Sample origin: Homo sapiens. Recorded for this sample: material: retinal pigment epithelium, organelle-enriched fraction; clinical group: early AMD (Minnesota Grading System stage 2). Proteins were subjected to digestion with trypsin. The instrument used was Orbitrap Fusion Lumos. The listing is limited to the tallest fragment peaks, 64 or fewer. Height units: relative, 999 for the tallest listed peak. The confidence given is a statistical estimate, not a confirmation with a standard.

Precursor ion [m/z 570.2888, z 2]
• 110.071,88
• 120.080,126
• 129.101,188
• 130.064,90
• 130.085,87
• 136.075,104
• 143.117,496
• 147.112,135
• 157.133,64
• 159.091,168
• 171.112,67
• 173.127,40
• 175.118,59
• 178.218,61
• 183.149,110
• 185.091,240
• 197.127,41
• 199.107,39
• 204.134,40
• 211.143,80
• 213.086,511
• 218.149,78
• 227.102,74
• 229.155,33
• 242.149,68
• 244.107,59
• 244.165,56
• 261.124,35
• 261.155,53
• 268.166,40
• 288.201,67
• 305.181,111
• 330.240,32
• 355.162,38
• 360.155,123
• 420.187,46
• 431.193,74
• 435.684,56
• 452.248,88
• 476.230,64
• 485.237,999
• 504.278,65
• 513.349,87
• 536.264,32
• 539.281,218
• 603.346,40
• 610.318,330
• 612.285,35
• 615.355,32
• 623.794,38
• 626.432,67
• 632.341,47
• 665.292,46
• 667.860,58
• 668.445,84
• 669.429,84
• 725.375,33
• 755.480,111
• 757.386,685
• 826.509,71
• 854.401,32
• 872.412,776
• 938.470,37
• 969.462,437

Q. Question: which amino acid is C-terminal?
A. Lysine, K.

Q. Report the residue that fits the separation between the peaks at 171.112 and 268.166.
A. The gap is 97.054, which matches proline (P), residue mass 97.053.

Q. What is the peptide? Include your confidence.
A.
- GLPDFASFSAK	near certain

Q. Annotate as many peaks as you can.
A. y(1) at 147.112, y(2) at 218.149, y(3) at 305.181, y(4) at 452.248, y(5) at 539.281, y(6) at 610.318, y(7) at 757.386, y(8) at 872.412, y(9) at 969.462, y(9)^2+ at 485.237, b(2) at 171.112, b(3) at 268.166, y(1)-H2O at 129.101, y(1)-NH3 at 130.085, y(8)-H2O at 854.401, y(9)-H2O^2+ at 476.230, a(2) at 143.117, internal LP-CO at 183.149, internal PD-CO at 185.091, internal LP at 211.143, internal PD at 213.086, internal PDF at 360.155, internal PDFA at 431.193, internal PDFASF at 665.292, immonium F at 120.080
Apparently also in the isolation window: EGTKDSHDPLPSWAELLRPK/4 at m/z 569.80, with y(2) at 244.165, y(4) at 513.349, y(5) at 626.432, y(6) at 755.480, y(7) at 826.509